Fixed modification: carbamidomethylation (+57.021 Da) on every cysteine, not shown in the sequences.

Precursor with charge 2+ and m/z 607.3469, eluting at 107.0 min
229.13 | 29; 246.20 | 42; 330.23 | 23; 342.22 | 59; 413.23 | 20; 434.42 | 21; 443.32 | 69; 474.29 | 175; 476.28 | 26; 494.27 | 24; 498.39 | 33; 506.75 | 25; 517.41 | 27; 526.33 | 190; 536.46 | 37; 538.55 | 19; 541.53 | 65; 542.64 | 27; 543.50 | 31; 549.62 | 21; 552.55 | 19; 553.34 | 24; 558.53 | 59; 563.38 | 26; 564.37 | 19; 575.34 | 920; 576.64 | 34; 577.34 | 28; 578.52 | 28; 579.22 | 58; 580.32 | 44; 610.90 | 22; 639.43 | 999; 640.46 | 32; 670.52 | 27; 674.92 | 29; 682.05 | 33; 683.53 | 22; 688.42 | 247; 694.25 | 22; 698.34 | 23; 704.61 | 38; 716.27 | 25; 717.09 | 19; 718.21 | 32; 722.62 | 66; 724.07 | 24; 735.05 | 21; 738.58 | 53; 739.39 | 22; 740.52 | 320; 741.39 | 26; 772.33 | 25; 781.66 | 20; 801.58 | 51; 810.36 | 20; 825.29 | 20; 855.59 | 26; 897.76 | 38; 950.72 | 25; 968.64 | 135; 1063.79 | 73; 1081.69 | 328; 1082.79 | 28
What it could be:
1. IAPMLLTDIIN | 99%
Molecular formula: C55H96N12O16S
Explained intensity: 72%
Cleavages seen: 7 of 10
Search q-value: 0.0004
Organism: Mesomycoplasma hyopneumoniae
Residues whose order the peaks leave open: I1-M4
Ion assignments:
mz,ion
229.13,y2-NH3
246.20,y2
342.22,y3-NH3
413.23,b4
474.29,y4
498.39,a5
526.33,b5
575.34,y5
639.43,b6
640.46,b6 13C
670.52,y6-H2O
688.42,y6
740.52,b7
741.39,b7 13C
801.58,y7
855.59,b8
968.64,b9
1081.69,b10
1082.79,b10 13C

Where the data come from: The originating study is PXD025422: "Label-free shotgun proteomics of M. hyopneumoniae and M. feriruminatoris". Species in the dataset: Mesomycoplasma hyopneumoniae 232 and Mycoplasma feriruminatoris. Digest: trypsin. The fragmentation method was CID, and the measurements were made on LTQ Orbitrap Velos. The fragment scans are low resolution (about ±0.5 m/z).